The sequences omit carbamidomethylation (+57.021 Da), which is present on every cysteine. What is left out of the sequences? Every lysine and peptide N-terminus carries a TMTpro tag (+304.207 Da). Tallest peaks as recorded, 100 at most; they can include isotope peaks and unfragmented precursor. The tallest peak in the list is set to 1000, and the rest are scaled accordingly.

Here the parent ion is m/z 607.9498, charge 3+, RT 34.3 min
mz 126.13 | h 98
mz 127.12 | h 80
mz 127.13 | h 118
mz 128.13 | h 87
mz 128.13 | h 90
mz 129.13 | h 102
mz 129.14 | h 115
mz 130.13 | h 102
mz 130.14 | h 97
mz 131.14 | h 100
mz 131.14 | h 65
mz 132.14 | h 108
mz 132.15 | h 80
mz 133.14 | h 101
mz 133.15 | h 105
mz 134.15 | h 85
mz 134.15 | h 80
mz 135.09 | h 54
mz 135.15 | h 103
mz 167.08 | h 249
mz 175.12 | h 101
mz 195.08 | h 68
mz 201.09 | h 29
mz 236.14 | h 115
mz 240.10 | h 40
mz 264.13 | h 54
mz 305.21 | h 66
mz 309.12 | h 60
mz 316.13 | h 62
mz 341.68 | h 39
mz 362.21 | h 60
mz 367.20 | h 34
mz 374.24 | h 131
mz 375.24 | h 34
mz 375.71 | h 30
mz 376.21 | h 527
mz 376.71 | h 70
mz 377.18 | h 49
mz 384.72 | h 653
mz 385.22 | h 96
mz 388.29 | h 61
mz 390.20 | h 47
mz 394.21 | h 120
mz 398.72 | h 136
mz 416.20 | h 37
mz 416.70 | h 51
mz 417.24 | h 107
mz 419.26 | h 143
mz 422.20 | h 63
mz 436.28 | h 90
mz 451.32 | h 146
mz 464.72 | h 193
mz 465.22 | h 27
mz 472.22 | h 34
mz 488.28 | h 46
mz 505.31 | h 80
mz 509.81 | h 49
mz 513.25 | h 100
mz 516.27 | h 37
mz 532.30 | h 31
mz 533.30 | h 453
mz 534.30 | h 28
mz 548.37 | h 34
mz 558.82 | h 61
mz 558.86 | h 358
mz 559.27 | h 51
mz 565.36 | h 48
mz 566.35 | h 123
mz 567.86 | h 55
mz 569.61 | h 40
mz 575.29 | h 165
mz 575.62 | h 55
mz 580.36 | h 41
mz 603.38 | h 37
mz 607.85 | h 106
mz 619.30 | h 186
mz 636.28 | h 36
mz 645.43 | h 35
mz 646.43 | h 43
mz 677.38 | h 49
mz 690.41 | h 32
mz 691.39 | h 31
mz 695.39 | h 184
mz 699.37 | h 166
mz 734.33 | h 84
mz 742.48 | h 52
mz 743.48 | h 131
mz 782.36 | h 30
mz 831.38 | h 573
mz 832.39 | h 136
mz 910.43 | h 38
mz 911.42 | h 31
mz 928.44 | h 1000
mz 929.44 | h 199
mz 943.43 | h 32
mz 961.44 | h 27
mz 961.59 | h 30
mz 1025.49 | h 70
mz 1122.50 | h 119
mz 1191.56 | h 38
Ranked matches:
- NNPS[+79.9663]PPPDSDLER 99%
Modifications: phosphorylation on S4
Chemical formula: C67[13C]7H118N19[15N]2O30P
Monoisotopic mass: 1820.8267 Da
Error: +0.5 ppm
Explained intensity: 53%
Bonds covered: 9 of 12
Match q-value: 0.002
Order not fixed by the main ion series: P3-S4, S9-D10, L11-E12
Fragment ions: 928.44 (y8); 831.38 (y7); 533.30 (b2); 929.44 (y8 iso1); 464.72 (y8(2+)); 619.30 (y5); 699.37 (b4-98); 575.29 (precursor-98(3+)); 419.26 (b1); 832.39 (y7 iso1); 127.13 (reporter); 129.14 (reporter); 132.14 (reporter); 417.24 (y3); 133.15 (reporter); 135.15 (reporter); 129.13 (reporter); 130.13 (reporter); 175.12 (y1); 133.14 (reporter); 513.25 (y9(2+)); 131.14 (reporter); 126.13 (reporter); 130.14 (reporter); 128.13 (reporter); 128.13 (reporter); 134.15 (reporter); 734.33 (y6); 132.15 (reporter); 505.31 (a2); 127.12 (reporter); 134.15 (reporter); 1025.49 (y9); 305.21 (cleaved tag); 131.14 (reporter); 575.62 (precursor-98(3+) iso1); 1191.56 (y11-98); 910.43 (y8-18); 416.20 (y7(2+)); 516.27 (b2-17); 911.42 (y8-17); 534.30 (b2 iso1); 465.22 (y8(2+) iso1)

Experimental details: Material from Homo sapiens was analysed. Conditions of this sample: run type: fraction series; extract: Fe-NTA phosphopeptide enrichment; fraction: 18. The proteins had been digested by trypsin. MS instrument: Orbitrap Ascend | fragmentation: HCD.